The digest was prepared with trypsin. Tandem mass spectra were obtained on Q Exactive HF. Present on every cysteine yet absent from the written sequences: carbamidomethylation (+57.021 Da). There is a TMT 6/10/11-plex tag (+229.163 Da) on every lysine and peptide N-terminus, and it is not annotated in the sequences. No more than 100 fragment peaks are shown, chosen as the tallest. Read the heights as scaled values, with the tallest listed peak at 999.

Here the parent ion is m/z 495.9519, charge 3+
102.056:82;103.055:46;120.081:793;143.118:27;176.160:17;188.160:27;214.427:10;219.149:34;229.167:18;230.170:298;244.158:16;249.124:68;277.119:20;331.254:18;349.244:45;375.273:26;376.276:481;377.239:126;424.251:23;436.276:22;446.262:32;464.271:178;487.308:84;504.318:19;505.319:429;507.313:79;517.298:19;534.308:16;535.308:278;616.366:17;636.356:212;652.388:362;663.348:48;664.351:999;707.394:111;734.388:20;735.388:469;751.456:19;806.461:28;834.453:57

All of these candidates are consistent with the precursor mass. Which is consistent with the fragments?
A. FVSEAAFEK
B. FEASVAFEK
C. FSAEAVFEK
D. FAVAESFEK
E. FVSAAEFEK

The answer is C, FSAEAVFEK. Per candidate, the matched b and y ions number 5 for A, 6 for B, 10 for C, 5 for D and 5 for E.

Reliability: 99%
Fragment ions:
376.276  y_1+
505.319  y_2+
652.388  y_3+
751.456  y_4+
377.239  b_1+
464.271  b_2+
535.308  b_3+
664.351  b_4+
735.388  b_5+
834.453  b_6+
487.308  y_2-H2O+
244.158  y_2-H2O++
446.262  b_2-H2O+
517.298  b_3-H2O+
349.244  a_1+
436.276  a_2+
507.313  a_3+
636.356  a_4+
707.394  a_5+
806.461  a_6+
249.124  FE-CO internal
277.119  FE internal
102.056  immonium E
120.081  immonium F
230.170  cleaved tag